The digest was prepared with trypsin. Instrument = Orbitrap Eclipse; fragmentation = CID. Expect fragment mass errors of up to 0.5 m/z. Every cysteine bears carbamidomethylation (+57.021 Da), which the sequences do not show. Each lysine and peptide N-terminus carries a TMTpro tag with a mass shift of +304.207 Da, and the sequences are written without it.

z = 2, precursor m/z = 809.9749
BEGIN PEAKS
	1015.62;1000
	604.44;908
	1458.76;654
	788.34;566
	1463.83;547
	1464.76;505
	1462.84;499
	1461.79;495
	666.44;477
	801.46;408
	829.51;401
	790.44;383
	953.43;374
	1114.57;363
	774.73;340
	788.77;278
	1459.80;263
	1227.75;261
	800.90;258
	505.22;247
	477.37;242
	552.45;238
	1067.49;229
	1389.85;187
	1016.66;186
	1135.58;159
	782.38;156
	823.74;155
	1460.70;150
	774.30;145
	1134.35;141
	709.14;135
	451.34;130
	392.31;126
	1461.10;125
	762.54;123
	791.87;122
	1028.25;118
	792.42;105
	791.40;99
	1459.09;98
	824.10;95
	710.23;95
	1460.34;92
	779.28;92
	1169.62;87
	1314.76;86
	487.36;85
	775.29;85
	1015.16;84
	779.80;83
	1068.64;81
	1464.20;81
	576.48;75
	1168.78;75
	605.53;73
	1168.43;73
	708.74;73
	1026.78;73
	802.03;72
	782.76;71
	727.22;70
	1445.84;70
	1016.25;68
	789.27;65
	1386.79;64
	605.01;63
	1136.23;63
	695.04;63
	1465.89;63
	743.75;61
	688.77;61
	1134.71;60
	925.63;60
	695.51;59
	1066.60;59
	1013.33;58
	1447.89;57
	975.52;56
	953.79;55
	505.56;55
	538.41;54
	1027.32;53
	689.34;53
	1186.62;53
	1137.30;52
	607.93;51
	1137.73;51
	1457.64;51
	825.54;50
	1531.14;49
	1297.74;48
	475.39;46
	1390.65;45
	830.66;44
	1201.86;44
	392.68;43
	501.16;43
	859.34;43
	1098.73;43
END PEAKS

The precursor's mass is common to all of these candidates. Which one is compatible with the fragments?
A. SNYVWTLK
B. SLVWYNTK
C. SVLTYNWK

SLVWYNTK, candidate B. Count of matched b and y ions: 5 for A, 14 for B and 6 for C.

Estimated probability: 0.99
Annotation: {"451.34": "y1+", "552.45": "y2+", "666.44": "y3+", "829.51": "y4+", "1015.62": "y5+", "1114.57": "y6+", "1227.75": "y7+", "392.31": "b1+", "505.22": "b2+", "604.44": "b3+", "790.44": "b4+", "953.43": "b5+", "1067.49": "b6+", "1168.78": "b7+", "487.36": "b2-H2O+", "477.37": "a2+", "576.48": "a3+", "762.54": "a4+", "925.63": "a5+", "801.46": "precursor-H2O++", "791.40": "b4+ 13C", "830.66": "y4+ 13C", "1068.64": "b6+ 13C"}